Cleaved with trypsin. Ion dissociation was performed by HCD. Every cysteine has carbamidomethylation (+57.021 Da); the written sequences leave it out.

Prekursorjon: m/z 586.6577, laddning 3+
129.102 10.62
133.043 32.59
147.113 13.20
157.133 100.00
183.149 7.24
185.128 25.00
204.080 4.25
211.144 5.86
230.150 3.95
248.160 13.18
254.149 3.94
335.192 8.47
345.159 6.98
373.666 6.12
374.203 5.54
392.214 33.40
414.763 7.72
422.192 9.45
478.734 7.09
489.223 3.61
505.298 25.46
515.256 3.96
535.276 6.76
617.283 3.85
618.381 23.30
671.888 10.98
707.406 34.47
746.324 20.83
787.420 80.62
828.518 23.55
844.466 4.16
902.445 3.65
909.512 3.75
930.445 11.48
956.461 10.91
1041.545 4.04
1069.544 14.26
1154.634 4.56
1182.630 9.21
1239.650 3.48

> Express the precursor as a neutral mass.
First m/z − 1.00728, then × 3: 1756.951 Da.

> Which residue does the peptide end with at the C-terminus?
Lysine (K).

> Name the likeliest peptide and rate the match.
ALCATRQEPLLIGSTK (confident)

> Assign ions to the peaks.
129.102 y1-18; 133.043 immonium C(cam); 147.113 y1; 157.133 a2; 183.149 int. PL-28; 185.128 b2; 211.144 int. PL; 230.150 y2-18; 248.160 y2; 335.192 y3; 345.159 b3; 374.203 y4-18; 392.214 y4; 414.763 y8^2+; 489.223 int. CATR; 505.298 y5; 515.256 int. TRQE; 618.381 y6; 671.888 y12^2+; 707.406 y13^2+; 787.420 y14^2+; 828.518 y8; 902.445 a8; 930.445 b8